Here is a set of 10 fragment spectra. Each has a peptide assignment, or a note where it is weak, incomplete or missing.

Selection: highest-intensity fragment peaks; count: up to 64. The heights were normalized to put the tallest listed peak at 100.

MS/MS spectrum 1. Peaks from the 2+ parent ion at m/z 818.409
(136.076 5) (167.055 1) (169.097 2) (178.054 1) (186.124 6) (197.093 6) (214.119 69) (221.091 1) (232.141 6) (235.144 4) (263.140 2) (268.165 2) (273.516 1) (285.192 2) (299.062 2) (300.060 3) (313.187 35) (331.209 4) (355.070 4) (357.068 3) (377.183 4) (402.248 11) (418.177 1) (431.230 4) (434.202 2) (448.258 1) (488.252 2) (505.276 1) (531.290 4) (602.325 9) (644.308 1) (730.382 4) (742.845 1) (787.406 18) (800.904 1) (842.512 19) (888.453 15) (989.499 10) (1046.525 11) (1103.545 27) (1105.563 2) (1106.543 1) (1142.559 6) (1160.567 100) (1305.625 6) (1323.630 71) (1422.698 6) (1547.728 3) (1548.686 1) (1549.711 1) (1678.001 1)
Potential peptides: unassigned
Precursor neutral mass: 1634.803 Da

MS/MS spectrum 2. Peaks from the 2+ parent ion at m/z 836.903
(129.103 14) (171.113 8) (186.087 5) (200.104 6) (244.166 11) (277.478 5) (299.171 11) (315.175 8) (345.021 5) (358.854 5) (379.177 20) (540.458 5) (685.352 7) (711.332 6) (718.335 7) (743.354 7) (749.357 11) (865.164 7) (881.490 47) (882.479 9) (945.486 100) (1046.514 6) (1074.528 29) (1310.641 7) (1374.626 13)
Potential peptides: {"VAQGNEEPVD[Carbamidomethyl]VVGM[Oxidation]R": 0.40}
Precursor neutral mass: 1671.791 Da
Ion assignments: 171.11: b2 | 186.09: int. QG | 200.10: int. AQ | 299.17: b3 | 315.18: y3-CH4SO | 379.18: y3 | 749.36: y6 | 881.49: y8-CH4SO | 945.49: y8 | 1074.53: y9 | 1310.64: y12-CH4SO | 1374.63: y12

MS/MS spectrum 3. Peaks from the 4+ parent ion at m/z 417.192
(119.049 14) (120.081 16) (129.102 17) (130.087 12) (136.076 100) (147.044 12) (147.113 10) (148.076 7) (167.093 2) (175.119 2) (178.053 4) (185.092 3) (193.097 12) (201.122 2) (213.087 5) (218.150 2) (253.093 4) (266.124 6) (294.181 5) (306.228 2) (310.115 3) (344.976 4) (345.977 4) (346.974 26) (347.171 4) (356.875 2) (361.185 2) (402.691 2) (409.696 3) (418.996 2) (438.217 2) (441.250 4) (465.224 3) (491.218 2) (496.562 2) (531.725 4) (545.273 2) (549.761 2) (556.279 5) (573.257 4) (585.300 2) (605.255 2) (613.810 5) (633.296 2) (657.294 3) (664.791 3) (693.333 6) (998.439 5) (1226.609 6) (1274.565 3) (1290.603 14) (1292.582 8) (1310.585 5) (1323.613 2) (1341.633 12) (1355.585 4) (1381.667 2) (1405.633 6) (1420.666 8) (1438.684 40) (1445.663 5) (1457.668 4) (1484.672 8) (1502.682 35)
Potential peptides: {"YPDH[Carbamidomethyl]M[Oxidation]KQHDFFK": 0.35, "YPD[Carbamidomethyl]HM[Oxidation]KQHDFFK": 0.20, "[Carbamidomethyl]-YPDHM[Oxidation]KQHDFFK": 0.10, "YPDHM[Oxidation]K[Carbamidomethyl]QHDFFK": 0.05}
Positional isomers that this scan does not fully resolve.
Precursor neutral mass: 1664.739 Da
Ion assignments, assuming the first: 120.08: immonium F | 129.10: y1-H2O | 130.09: y1-NH3 | 136.08: immonium Y | 147.11: y1 | 185.09: int. PD-CO | 213.09: int. PD | 253.09: int. HD | 266.12: int. QH | 294.18: y2 | 310.12: int. DH[Carbamidomethyl] | 347.17: y5++ | 402.69: y6-NH3++ | 441.25: y3 | 556.28: y4 | 693.33: y5 | 1226.61: y9-CH4SO | 1290.60: y9 | 1341.63: y10-CH4SO | 1405.63: y10 | 1438.68: y11-CH4SO | 1484.67: y11-H2O | 1502.68: y11

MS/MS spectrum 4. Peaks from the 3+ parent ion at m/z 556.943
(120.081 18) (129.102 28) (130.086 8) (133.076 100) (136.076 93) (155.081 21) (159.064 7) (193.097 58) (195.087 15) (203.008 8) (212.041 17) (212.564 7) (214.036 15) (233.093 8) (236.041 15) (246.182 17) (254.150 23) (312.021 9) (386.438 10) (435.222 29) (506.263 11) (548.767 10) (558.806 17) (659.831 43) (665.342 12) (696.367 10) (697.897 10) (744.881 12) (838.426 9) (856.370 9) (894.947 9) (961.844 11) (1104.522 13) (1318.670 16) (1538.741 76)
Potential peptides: not identified
Precursor neutral mass: 1667.807 Da

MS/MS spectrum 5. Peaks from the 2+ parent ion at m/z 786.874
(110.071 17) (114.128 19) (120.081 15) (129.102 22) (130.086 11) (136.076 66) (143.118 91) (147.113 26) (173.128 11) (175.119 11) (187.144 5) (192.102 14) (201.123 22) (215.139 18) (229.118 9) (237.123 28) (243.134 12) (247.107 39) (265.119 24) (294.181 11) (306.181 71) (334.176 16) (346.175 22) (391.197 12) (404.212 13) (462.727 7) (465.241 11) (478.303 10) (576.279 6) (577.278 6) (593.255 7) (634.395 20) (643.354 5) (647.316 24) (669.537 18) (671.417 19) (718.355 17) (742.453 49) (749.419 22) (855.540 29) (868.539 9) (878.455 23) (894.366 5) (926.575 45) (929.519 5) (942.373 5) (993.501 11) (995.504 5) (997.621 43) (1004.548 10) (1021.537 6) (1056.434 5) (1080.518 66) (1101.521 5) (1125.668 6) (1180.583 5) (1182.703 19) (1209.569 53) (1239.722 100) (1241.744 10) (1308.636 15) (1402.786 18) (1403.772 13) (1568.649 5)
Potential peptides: {"YTVESDEN[Deamidated]GVALFK": 0.99}
Precursor neutral mass: 1571.733 Da | Order not fixed by the main ion series: Y1-T2, G9-V10, A11-L12
Ion assignments: 120.08: immonium F | 129.10: y1-H2O | 130.09: y1-NH3 | 136.08: immonium Y | 147.11: y1 | 237.12: a2 | 247.11: b2-H2O | 265.12: b2 | 294.18: y2 | 346.18: b3-H2O | 478.30: y4 | 634.40: y6 | 749.42: y7 | 878.46: y8 | 993.50: y9 | 1080.52: y10 | 1209.57: y11 | 1308.64: y12

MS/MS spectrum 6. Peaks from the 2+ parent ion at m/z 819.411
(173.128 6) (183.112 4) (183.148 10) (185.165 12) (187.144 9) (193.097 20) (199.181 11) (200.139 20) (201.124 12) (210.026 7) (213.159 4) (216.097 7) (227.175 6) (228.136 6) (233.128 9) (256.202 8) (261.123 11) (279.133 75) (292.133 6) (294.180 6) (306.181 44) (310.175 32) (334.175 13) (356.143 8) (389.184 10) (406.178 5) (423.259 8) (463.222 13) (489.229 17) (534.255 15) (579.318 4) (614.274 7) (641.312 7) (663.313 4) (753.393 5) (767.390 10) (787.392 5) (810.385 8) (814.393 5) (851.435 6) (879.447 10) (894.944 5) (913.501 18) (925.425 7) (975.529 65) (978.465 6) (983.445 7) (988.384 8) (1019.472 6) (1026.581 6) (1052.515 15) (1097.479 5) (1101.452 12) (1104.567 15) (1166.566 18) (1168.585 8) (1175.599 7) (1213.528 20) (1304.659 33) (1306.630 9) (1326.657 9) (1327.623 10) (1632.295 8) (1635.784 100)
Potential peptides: {"[Carbamidomethyl]-YIEAEPGDFITVAR": 0.40}
Precursor neutral mass: 1636.807 Da
Ion assignments: 193.10: a1 | 306.18: a2 | 334.18: b2 | 463.22: b3 | 534.26: b4 | 975.53: y9 | 1104.57: y10 | 1175.60: y11 | 1304.66: y12

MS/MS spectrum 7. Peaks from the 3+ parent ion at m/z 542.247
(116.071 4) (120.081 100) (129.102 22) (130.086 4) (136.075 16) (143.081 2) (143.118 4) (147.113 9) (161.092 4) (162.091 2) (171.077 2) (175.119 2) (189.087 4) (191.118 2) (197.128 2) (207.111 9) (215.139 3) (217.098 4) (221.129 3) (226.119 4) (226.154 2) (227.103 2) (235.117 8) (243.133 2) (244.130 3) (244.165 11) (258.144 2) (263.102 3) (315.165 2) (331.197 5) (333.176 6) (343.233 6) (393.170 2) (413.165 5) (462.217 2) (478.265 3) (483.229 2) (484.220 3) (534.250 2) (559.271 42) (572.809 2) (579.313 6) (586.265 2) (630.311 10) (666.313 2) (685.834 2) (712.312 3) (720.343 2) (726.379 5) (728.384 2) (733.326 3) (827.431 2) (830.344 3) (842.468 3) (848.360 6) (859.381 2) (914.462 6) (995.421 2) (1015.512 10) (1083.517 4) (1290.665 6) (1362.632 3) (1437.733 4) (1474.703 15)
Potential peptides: {"FDPHTSYFAPEE[Carbamidomethyl]K": 0.70}
Precursor neutral mass: 1623.719 Da
Ion assignments: 120.08: immonium F | 129.10: y1-H2O | 130.09: y1-NH3 | 136.08: immonium Y | 147.11: y1 | 161.09: int. TS-CO | 171.08: int. TS-H2O | 189.09: int. TS | 227.10: int. PE | 235.12: int. PH | 263.10: b2 | 315.17: y2-H2O | 333.18: y2 | 413.17: int. PEE[Carbamidomethyl] | 462.22: y3 | 559.27: y4 | 586.27: int. PHTSY | 630.31: y5 | 733.33: int. PHTSYF | 830.34: b7-H2O | 848.36: b7 | 995.42: b8 | 1362.63: y11

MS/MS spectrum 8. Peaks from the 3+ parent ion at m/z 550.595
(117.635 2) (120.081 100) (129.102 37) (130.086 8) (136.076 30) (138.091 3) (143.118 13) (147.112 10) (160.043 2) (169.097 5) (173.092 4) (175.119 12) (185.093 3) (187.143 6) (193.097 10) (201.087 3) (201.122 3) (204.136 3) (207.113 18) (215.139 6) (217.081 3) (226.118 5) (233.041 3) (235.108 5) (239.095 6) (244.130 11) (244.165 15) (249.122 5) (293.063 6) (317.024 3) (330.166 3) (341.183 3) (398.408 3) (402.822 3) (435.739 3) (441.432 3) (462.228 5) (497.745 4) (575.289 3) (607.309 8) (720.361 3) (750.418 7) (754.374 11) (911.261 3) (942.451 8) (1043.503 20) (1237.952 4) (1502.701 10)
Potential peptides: {"FSEDKTSTFTFS[Formyl]PK": 0.80, "FSEDKTSTFT[Formyl]FSPK": 0.05}
Positional isomers that this scan does not fully resolve.
Precursor neutral mass: 1648.763 Da
Ion assignments, assuming the first: 120.08: immonium F | 129.10: y1-H2O | 130.09: y1-NH3 | 147.11: y1 | 207.11: a2 | 217.08: int. SE | 235.11: b2 | 244.13: int. DK | 244.17: y2 | 249.12: int. TF | 341.18: y3-H2O | 607.31: y5 | 754.37: y6 | 942.45: y8 | 1043.50: y9 | 1502.70: y13

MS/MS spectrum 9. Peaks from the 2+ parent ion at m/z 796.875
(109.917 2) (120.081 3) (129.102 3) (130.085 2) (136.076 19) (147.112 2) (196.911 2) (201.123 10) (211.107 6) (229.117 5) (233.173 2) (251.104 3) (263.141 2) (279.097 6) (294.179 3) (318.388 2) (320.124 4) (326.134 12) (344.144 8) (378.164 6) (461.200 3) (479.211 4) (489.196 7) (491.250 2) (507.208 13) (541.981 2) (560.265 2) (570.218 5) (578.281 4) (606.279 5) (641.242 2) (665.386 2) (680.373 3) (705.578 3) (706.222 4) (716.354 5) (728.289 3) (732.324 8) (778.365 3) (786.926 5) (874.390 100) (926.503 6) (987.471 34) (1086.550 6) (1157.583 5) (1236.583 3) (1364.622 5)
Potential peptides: {"EVDYVIPANDD[Carbamidomethyl]ASK": 0.20, "EVDYVIPAND[Carbamidomethyl]DASK": 0.20}
Positional isomers that this scan does not fully resolve.
Precursor neutral mass: 1591.735 Da
Ion assignments, assuming the first: 129.10: y1-H2O | 130.09: y1-NH3 | 136.08: immonium Y | 147.11: y1 | 201.12: a2 | 211.11: b2-H2O | 229.12: b2 | 251.10: int. DY-CO | 263.14: int. YV | 279.10: int. DY | 326.13: b3-H2O | 344.14: b3 | 378.16: int. VDY | 479.21: a4 | 489.20: b4-H2O | 491.25: int. DYVI | 507.21: b4 | 578.28: a5 | 606.28: b5 | 874.39: y8 | 987.47: y9 | 1086.55: y10 | 1364.62: y12

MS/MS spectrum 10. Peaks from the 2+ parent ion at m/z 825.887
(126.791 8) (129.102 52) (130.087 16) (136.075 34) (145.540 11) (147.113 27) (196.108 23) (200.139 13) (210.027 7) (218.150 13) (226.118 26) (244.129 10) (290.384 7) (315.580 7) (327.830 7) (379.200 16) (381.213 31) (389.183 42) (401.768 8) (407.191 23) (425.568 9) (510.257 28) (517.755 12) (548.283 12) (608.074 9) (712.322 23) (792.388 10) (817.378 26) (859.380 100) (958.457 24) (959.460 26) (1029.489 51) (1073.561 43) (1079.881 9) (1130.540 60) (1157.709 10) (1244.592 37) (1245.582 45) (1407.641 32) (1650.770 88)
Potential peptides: {"[Formyl]-SKYNTAVFSDEYAK": 0.75, "S[Formyl]KYNTAVFSDEYAK": 0.15}
Positional isomers that this scan does not fully resolve.
Precursor neutral mass: 1649.759 Da
Ion assignments, assuming the first: 129.10: y1-H2O | 130.09: y1-NH3 | 136.08: immonium Y | 147.11: y1 | 200.14: y2-H2O | 218.15: y2 | 226.12: b2-H2O | 244.13: b2 | 379.20: a3 | 381.21: y3 | 389.18: b3-H2O | 407.19: b3 | 510.26: y4 | 712.32: y6 | 792.39: b7 | 817.38: precursor-NH3++ | 859.38: y7 | 958.46: y8 | 959.46: y8 iso1 | 1029.49: y9 | 1130.54: y10 | 1244.59: y11 | 1407.64: y12 | 1650.77: precursor

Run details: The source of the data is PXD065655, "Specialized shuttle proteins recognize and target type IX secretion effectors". The biological material was derived from Flavobacterium johnsoniae. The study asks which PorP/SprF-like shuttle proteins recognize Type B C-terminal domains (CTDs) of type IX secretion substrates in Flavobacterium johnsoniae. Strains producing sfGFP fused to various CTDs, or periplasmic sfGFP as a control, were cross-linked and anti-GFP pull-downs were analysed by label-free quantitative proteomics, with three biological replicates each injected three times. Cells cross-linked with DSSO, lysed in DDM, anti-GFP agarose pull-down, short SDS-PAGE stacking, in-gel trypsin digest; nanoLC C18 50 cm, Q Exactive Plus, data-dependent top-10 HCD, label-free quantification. Digestion enzyme: trypsin. Note that the instrument was Q Exactive Plus. Fragments with a clear isotope pattern were recalculated as singly charged ions.